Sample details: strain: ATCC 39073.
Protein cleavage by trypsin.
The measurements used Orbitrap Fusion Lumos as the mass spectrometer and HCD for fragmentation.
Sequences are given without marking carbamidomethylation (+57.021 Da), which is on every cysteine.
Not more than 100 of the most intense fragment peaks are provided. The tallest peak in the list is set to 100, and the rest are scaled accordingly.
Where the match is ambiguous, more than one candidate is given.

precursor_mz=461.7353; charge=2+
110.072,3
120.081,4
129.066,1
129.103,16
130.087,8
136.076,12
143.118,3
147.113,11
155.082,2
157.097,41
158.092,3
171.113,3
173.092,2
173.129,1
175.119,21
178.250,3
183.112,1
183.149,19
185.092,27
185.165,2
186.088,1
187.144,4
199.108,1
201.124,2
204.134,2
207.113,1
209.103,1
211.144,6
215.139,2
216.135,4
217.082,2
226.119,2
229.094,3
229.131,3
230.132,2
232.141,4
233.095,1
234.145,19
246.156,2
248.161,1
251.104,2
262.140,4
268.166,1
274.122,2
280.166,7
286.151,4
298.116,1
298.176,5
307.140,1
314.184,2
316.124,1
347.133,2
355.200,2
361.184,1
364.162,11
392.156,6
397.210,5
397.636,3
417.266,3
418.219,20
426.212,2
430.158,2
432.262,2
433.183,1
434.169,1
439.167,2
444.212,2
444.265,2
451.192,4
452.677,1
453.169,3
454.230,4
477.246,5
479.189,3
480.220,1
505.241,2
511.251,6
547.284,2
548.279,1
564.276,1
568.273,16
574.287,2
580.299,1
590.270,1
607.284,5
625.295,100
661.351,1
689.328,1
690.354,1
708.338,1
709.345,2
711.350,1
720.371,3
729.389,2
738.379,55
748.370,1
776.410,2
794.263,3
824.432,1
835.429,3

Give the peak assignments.
y(1) at 147.11, y(2) at 234.15, y(3) at 397.21, y(4) at 454.23, y(5) at 511.25, y(6) at 568.27, y(7) at 625.30, y(8) at 738.38, y(9) at 835.43, y(9)^2 at 418.22, b(2) at 185.09, b(3) at 298.18, b(4) at 355.20, b(8) at 689.33, y(1)-18 at 129.10, y(1)-17 at 130.09, y(2)-18 at 216.14, y(7)-18 at 607.28, y(8)-18 at 720.37, b(3)-18 at 280.17, a(2) at 157.10, int. LG-28 at 143.12, int. LG at 171.11, int. PL-28 at 183.15, int. PL at 211.14, int. GGGG at 229.09, int. YS at 251.10, int. PLG at 268.17, immonium Y at 136.08

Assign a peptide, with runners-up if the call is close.
SPLGGGGYSK - confident

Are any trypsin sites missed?
None were missed.